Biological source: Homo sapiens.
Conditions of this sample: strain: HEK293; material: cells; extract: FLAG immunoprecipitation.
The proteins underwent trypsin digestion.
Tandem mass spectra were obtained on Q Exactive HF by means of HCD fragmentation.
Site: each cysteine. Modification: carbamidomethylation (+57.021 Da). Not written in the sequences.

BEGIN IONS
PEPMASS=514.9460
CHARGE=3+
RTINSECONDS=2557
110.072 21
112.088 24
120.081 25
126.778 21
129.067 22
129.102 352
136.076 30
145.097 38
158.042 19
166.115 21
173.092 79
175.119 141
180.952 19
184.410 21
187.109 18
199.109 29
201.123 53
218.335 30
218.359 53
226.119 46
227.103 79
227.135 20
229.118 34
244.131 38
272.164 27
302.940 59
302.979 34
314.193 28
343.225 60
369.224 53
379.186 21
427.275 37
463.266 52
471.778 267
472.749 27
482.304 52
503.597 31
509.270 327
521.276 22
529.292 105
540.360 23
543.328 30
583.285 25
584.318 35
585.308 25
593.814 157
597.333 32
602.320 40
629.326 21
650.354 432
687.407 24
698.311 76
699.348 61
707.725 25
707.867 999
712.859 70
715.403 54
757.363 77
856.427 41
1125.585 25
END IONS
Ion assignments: 175.119 y1 +R, 166.115 y2++ +R, 343.225 y5++ +QLL, 471.778 y7++ +QE, 529.292 y8++ +D, 593.814 y9++ +E, 650.354 y10++ +L, 707.867 y11++ +D, 244.131 b2 +KD, 314.193 y2-NH3, 427.275 y3-NH3, 540.360 y4-NH3, 463.266 y7-NH3++, 699.348 y11-NH3++, 226.119 b2-H2O, 227.103 b2-NH3, 509.270 parent-NH3+++, 201.123 internal-DL-CO, 229.118 internal-DL, 112.088 imm R-NH3
Interpretation: KDLEDQEQLLRR
Probability: 99%
Close rivals: none found
Chemical formula: C64H111N21O23 | Share of listed intensity explained: 63% | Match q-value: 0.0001 | Protein: DNA polymerase delta catalytic subunit (POLD1, P28340) | Protein positions: 1087-1098 | Observed mass: 1541.816 Da | Stretches of unproven order: Q6-E7, Q8-L10